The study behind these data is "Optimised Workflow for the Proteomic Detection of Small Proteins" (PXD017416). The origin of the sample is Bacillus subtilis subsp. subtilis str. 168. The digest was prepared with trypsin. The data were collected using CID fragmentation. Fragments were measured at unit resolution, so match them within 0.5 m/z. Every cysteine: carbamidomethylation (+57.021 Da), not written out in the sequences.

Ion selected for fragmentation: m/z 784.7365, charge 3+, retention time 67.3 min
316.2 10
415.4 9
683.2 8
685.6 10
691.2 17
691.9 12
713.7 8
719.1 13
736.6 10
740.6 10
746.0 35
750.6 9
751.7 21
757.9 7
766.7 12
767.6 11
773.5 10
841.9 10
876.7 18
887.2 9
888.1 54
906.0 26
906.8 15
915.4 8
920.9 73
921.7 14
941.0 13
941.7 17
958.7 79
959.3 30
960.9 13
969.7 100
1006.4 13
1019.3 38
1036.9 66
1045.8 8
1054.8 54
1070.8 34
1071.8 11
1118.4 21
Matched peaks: 750.6 y6; 683.2 y11++; 740.6 y12++; 876.7 y15++; 941.0 y16++; 969.7 y17++; 1019.3 y18++; 1054.8 y19++; 316.2 b3; 415.4 b4; 915.4 b17++; 958.7 b18++; 1036.9 b19++; 1118.4 b20++; 746.0 b20+++; 1045.8 y19-H2O++; 906.0 b17-H2O++
Leading candidate: (+26.02)-FAAVGEGTNDTRLEDIISRYV
Match probability: 0.85
Mods: an acetaldehyde adduct on the N-terminus
Calculated monoisotopic mass: 2351.1757 Da
Precursor mass error: +5.1 ppm
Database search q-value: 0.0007
From protein: Stress response protein SCP2 (yceC, P81100)
Residues: 179-199